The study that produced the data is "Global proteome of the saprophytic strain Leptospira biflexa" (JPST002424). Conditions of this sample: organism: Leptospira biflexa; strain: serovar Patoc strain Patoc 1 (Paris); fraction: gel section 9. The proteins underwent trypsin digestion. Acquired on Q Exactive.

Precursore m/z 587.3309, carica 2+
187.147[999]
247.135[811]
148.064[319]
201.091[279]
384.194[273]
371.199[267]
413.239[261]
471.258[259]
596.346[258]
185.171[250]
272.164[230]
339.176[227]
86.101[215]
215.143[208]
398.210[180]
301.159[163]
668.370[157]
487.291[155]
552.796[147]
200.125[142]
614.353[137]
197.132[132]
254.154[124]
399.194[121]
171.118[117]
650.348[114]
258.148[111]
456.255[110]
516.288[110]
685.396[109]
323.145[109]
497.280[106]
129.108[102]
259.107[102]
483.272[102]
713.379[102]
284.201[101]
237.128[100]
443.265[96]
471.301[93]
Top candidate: TIGSGVVAEIVE
Match probability: 99%
Mods: none
Theoretical neutral mass: 1172.6289 Da
Mass error: +15.6 ppm
Share of listed intensity explained: 63%
Measured neutral mass: 1172.647 Da
Matched peaks: a2 at 187.15, y2 at 247.14, y1 at 148.06, AE internal at 201.09, VAEI internal at 413.24, y4-H2O at 471.26, b7-H2O at 596.35, b3 at 272.16, L/I immonium at 86.10, b2 at 215.14, b5-H2O at 398.21, GSGV internal at 301.16, b7 at 614.35, b2-H2O at 197.13, b3-H2O at 254.15, IG internal at 171.12, IGS internal at 258.15, b8 at 685.40, b6-H2O at 497.28